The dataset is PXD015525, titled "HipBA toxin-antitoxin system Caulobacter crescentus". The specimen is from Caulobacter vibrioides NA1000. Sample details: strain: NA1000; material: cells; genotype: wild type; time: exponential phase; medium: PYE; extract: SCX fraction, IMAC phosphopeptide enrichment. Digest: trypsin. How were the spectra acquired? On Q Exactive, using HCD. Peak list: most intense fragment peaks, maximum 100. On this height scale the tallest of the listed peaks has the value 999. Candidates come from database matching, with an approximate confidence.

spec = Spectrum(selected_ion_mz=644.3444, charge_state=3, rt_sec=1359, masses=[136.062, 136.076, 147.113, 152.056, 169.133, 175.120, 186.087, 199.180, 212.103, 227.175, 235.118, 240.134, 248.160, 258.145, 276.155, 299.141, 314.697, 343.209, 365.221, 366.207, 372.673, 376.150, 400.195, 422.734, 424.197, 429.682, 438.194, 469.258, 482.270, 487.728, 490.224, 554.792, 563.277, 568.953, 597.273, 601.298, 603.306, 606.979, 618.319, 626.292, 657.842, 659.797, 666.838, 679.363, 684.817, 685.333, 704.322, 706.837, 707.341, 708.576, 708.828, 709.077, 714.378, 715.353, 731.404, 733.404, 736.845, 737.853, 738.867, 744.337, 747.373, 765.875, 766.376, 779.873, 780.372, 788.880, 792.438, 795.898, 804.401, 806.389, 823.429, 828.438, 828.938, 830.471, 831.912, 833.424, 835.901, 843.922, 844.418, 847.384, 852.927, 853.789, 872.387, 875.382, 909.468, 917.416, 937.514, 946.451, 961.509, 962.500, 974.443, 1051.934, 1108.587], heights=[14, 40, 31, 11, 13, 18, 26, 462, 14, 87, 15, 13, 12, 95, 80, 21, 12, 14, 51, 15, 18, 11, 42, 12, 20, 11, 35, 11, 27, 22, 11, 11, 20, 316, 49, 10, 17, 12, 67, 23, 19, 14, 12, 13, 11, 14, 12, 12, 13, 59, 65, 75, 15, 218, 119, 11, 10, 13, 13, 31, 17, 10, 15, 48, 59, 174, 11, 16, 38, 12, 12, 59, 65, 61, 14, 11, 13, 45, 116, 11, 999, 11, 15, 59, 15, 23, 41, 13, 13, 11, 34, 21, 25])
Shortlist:
1) LIPNNRDFMVLARDEK	99%
Chemical formula: C84H139N25O25S
Precursor error: +1.0 ppm
Share of listed intensity explained: 62%
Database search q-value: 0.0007
Species: Caulobacter vibrioides
Explained peaks: 852.93 (y14++) | 199.18 (a2+) | 568.95 (y14+++) | 731.40 (y6+) | 844.42 (y14-NH3++) | 258.15 (y2-H2O+) | 227.18 (b2+) | 276.16 (y2+) | 618.32 (y5+) | 828.94 (b14++ 13C) | 830.47 (y7+) | 828.44 (b14++) | 597.27 (int PNNRD) | 843.92 (y14-H2O++) | 804.40 (y13++) | 147.11 (y1+) | 744.34 (int PNNRDF) | 1108.59 (y9+) | 747.37 (y12++) | 603.31 (y10-H2O++) | 909.47 (y15++) | 366.21 (y6++) | 714.38 (y6-NH3+) | 212.10 (int PN) | 738.87 (y12-NH3++) | 961.51 (y8+) | 554.79 (y9++) | 601.30 (y5-NH3+)